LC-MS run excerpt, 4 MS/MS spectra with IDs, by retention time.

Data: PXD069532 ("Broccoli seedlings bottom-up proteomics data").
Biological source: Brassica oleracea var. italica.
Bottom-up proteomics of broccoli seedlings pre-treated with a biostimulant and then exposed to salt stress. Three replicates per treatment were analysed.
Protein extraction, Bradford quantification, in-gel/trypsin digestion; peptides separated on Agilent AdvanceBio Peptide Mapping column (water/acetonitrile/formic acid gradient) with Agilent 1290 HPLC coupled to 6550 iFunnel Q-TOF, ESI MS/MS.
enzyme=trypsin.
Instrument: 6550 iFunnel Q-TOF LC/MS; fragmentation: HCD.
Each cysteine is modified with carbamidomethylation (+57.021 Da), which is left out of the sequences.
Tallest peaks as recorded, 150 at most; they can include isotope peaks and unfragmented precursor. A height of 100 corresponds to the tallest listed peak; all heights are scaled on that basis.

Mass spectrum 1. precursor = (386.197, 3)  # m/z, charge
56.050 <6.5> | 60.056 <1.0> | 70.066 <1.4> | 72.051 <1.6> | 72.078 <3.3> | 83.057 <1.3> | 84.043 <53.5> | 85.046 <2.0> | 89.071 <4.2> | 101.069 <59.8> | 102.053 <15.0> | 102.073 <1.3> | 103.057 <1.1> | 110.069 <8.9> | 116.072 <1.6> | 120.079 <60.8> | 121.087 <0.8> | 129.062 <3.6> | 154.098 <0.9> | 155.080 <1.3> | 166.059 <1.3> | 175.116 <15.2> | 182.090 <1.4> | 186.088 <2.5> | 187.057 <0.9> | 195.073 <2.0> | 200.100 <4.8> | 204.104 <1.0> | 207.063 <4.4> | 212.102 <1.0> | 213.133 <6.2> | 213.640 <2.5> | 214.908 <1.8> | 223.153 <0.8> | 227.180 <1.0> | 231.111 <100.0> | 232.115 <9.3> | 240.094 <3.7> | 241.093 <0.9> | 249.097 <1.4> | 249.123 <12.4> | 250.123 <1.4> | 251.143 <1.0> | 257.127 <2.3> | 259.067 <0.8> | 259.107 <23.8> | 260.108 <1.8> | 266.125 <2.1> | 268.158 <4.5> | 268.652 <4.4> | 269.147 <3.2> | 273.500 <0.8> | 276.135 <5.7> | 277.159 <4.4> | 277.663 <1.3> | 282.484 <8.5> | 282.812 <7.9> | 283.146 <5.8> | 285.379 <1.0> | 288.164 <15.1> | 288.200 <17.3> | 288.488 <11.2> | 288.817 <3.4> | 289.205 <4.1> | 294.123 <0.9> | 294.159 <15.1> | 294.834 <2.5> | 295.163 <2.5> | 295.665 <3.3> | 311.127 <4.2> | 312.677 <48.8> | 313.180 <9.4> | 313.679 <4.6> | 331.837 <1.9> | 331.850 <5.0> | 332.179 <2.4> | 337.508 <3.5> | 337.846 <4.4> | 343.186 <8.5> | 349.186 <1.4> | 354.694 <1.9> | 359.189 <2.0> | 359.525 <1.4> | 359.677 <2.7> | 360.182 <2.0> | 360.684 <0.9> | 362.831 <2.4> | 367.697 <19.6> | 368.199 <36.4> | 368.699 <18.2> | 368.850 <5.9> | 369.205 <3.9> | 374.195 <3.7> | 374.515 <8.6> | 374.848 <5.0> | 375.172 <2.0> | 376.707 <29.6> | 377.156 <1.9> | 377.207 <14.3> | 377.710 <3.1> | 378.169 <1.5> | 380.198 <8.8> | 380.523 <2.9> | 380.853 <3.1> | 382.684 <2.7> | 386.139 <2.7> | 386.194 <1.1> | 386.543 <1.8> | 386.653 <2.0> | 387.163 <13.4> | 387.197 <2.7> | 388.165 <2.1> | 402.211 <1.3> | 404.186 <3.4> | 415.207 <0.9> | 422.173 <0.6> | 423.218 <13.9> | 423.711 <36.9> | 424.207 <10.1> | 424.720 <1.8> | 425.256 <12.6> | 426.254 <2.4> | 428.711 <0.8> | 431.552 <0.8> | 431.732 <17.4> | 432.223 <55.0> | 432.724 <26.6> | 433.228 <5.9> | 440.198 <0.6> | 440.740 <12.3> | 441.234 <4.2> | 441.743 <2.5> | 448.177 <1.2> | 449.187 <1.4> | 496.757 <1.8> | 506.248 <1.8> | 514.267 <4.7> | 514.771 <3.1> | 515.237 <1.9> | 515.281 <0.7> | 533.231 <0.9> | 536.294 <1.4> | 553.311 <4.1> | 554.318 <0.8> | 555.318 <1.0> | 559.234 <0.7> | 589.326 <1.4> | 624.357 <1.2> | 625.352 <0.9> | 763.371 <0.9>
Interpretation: EFQQAQHLR [secure, 99%]
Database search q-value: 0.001
Measured neutral mass: 1155.569 Da
Ion assignments:
| m/z | ion |
|---|---|
| 84.043 | E-H2O immonium |
| 85.046 | E-H2O immonium M+1 |
| 101.069 | Q immonium |
| 102.053 | a1 |
| 102.073 | Q immonium M+1 |
| 103.057 | a1 M+1 |
| 110.069 | H immonium |
| 120.079 | F immonium |
| 175.116 | y1 |
| 200.100 | internal-QA |
| 213.133 | y3++ |
| 249.123 | a2 |
| 250.123 | a2 M+1 |
| 259.107 | b2-H2O |
| 260.108 | b2-H2O M+1 |
| 268.652 | y4-NH3++ |
| 277.159 | y4++ |
| 277.663 | y4++ M+1 |
| 288.200 | y2 |
| 289.205 | y2 M+1 |
| 294.159 | y7+++ |
| 312.677 | y5++ |
| 313.180 | y5++ M+1 |
| 313.679 | y5++ M+2 |
| 368.199 | y6-NH3++ |
| 368.699 | y6-NH3++ M+1 |
| 376.707 | y6++ |
| 377.207 | y6++ M+1 |
| 377.710 | y6++ M+2 |
| 380.198 | parent-H2O+++ |
| 380.523 | parent-NH3+++ |
| 380.853 | parent-NH3+++ M+1 |
| 386.194 | parent+++ |
| 404.186 | internal-FQQ |
| 425.256 | y3 |
| 432.223 | y7-NH3++ |
| 432.724 | y7-NH3++ M+1 |
| 433.228 | y7-NH3++ M+2 |
| 440.740 | y7++ |
| 514.267 | y8++ |
| 514.771 | y8++ M+1 |
| 533.231 | b4 |
| 536.294 | y4-NH3 |
| 553.311 | y4 |
| 554.318 | y4 M+1 |
| 624.357 | y5 |

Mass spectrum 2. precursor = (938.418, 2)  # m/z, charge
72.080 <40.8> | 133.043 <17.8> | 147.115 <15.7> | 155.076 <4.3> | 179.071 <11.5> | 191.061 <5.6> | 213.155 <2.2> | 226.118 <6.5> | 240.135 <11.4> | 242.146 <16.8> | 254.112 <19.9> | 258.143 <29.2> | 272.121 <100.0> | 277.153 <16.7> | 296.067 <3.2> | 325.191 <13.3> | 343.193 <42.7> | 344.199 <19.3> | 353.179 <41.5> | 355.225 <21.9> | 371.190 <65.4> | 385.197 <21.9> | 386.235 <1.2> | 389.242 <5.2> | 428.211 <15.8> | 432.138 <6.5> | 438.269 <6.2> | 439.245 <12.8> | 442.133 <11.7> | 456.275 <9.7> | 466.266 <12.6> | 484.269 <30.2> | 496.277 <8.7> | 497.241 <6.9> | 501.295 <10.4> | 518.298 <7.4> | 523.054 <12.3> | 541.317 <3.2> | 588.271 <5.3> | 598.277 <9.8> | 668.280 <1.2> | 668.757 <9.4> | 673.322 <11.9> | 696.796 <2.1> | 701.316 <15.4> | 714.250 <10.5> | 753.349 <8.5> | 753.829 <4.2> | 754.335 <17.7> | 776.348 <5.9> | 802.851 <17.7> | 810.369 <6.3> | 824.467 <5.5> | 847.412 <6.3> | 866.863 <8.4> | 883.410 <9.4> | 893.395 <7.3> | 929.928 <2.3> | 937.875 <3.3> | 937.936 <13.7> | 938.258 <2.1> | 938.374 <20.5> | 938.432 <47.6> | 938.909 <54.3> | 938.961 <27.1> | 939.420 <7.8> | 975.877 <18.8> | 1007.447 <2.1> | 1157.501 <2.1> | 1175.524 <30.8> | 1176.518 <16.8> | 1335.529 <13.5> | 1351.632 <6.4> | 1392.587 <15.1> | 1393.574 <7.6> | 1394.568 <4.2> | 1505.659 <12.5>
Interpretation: EAAVLGCPACAEEELEK [secure, 99%]
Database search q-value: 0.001
Protein match: Cupin type-1 domain-containing protein (BOLC3T20247H, A0A3P6AXD2)
Position in protein: 447-463
Measured neutral mass: 1874.821 Da
Ion assignments:
| m/z | ion |
|---|---|
| 72.080 | V immonium |
| 133.043 | C(cam) immonium |
| 147.115 | y1 |
| 254.112 | b3-H2O |
| 258.143 | y2-H2O |
| 272.121 | b3 |
| 353.179 | b4-H2O |
| 371.190 | b4 |
| 389.242 | y3 |
| 466.266 | b5-H2O |
| 484.269 | b5 |
| 588.271 | y10++ |
| 668.280 | y11++ |
| 696.796 | y12++ |
| 701.316 | b7 |
| 753.349 | y13++ |
| 847.412 | y7 |
| 929.928 | parent-NH3++ |
| 938.432 | parent++ |
| 1007.447 | y8 |
| 1157.501 | y10-H2O |
| 1175.524 | y10 |
| 1176.518 | y10 M+1 |
| 1392.587 | y12 |
| 1505.659 | y13 |

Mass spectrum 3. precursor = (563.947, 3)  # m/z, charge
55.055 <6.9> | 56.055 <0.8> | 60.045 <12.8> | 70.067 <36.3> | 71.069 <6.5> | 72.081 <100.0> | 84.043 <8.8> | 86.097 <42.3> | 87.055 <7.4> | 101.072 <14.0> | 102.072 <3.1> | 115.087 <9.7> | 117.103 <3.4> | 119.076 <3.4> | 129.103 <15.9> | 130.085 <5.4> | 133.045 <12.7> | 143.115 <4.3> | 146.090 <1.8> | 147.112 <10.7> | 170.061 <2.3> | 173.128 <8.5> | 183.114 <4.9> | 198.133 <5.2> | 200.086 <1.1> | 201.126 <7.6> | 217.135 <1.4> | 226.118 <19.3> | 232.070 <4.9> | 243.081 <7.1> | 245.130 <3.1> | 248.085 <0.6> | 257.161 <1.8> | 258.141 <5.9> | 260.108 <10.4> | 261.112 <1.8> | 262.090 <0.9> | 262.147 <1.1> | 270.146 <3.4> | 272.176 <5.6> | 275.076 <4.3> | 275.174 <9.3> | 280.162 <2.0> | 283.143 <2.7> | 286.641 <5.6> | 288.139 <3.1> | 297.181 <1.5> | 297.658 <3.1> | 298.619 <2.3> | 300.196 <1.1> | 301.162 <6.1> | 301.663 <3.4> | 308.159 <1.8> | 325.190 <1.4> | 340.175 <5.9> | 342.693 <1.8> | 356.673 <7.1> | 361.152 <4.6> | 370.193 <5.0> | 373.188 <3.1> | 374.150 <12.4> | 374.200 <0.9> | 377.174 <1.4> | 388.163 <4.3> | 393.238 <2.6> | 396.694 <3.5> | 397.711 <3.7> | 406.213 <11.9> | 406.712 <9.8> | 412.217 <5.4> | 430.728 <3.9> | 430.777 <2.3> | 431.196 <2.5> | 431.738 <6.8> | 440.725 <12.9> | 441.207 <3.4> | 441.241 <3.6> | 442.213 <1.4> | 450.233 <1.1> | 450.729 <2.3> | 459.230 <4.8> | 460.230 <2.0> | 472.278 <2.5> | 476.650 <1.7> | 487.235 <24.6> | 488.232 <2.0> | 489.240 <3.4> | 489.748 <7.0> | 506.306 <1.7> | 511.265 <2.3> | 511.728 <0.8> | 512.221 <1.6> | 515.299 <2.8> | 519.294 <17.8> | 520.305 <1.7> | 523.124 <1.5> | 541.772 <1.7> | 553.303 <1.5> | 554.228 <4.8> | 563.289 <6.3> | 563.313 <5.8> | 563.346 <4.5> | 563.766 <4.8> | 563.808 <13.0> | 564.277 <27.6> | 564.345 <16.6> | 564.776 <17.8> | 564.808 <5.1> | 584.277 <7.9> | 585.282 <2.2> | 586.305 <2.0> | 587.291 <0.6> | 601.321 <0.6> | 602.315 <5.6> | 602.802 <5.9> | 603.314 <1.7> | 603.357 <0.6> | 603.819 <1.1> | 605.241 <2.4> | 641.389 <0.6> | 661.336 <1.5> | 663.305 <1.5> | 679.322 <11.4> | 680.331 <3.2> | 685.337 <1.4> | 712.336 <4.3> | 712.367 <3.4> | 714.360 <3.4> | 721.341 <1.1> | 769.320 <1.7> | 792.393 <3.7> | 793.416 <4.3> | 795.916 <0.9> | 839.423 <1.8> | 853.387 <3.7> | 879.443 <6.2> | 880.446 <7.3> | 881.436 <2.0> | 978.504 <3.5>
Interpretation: VCNIPQVSICPFQK [secure, 99%]
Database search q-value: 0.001
Measured neutral mass: 1688.819 Da
Ion assignments:
| m/z | ion |
|---|---|
| 60.045 | S immonium |
| 70.067 | P immonium |
| 71.069 | P immonium M+1 |
| 72.081 | V immonium |
| 84.043 | Q-NH3 immonium |
| 86.097 | L/I immonium |
| 87.055 | N immonium |
| 101.072 | Q immonium |
| 129.103 | y1-H2O |
| 130.085 | y1-NH3 |
| 147.112 | y1 |
| 217.135 | internal-PF-CO |
| 226.118 | internal-PQ |
| 245.130 | internal-PF |
| 257.161 | y2-H2O |
| 258.141 | y2-NH3 |
| 260.108 | b2 |
| 261.112 | b2 M+1 |
| 275.174 | y2 |
| 325.190 | internal-NIP |
| 361.152 | internal-SIC |
| 373.188 | internal-PFQ |
| 374.150 | b3 |
| 388.163 | internal-CNI |
| 412.217 | internal-PQVS |
| 487.235 | b4 |
| 489.748 | y8++ |
| 519.294 | y4 |
| 584.277 | b5 |
| 585.282 | b5 M+1 |
| 602.315 | y10++ |
| 679.322 | y5 |
| 680.331 | y5 M+1 |
| 685.337 | internal-PQVSIC |
| 712.336 | b6 |
| 792.393 | y6 |
| 793.416 | b7-H2O |
| 879.443 | y7 |
| 880.446 | b8-H2O |
| 978.504 | y8 |

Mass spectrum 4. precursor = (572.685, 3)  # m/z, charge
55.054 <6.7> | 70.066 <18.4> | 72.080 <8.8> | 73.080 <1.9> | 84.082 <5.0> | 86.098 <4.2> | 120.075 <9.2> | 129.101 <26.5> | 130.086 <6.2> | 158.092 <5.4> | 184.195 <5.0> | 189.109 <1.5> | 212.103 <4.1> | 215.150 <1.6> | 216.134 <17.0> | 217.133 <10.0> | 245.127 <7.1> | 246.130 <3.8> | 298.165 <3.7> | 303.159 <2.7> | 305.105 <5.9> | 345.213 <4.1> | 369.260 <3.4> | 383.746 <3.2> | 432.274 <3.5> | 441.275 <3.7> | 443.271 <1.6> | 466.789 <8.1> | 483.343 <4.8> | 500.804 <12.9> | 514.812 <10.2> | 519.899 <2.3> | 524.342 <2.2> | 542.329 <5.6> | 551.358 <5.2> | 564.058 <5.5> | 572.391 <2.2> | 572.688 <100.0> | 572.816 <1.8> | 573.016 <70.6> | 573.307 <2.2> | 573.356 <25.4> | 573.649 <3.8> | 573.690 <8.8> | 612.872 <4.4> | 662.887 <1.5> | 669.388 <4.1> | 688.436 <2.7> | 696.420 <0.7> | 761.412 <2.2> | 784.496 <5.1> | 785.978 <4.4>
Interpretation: RLVLSSKPFPVVFVK [probable, 90%]
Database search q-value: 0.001
Protein match: Uncharacterized protein (BOLC9T55136H, A0A3P6DF70)
Position in protein: 181-195
Measured neutral mass: 1715.033 Da
Ion assignments:
| m/z | ion |
|---|---|
| 70.066 | P immonium |
| 72.080 | V immonium |
| 86.098 | L/I immonium |
| 129.101 | y1-H2O |
| 130.086 | y1-NH3 |
| 369.260 | b3 |
| 383.746 | b7-H2O++ |
| 432.274 | b8-H2O++ |
| 441.275 | b8++ |
| 466.789 | y8++ |
| 514.812 | b9++ |
| 542.329 | internal-PVVFV |
| 551.358 | b5-H2O |
| 572.688 | parent+++ |
| 612.872 | b11++ |
| 688.436 | y6 |
| 784.496 | b7 |